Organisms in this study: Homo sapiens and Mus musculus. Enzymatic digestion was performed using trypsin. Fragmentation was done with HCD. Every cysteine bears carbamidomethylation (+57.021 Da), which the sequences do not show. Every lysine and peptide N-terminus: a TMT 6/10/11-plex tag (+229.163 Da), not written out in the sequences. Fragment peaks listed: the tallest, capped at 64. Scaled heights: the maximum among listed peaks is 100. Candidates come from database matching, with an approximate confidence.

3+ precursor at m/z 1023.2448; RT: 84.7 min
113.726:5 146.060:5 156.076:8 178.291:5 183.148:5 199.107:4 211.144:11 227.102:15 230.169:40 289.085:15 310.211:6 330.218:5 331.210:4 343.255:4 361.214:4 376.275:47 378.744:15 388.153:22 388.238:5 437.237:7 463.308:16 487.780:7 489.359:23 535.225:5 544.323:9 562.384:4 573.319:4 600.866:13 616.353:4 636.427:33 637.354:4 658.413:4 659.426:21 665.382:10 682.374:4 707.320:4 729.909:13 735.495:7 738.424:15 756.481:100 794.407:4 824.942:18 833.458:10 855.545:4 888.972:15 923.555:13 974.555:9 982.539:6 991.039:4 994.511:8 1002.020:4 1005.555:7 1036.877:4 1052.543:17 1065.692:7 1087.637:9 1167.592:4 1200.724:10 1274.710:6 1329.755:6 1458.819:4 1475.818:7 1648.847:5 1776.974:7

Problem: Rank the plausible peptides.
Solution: EKEELIEEW(+3.99)QPEPLVPPVSK - very likely, 90%

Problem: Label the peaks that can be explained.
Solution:
183.15 PL-CO internal
199.11 PE-CO internal
211.14 PL internal
227.10 PE internal
230.17 cleaved tag
310.21 PLV internal
330.22 y4++
376.28 y1
378.74 y5++
437.24 PEPL internal
463.31 y2
487.78 b4++
544.32 b5++
562.38 y3
600.87 b6++
616.35 KEE internal
659.43 y4
665.38 b7++
729.91 b8++
756.48 y5
824.94 b9++
855.55 y6
888.97 b10++
974.56 b4
982.54 y15-NH3++
991.04 y15++
1002.02 b12++
1065.69 y8
1087.64 b5
1200.72 b6
1329.76 b7
1458.82 b8

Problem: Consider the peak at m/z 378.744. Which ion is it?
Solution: At m/z 378.744 the ion is y5++, which denotes the last 5 residues (PPVSK), charge 2+.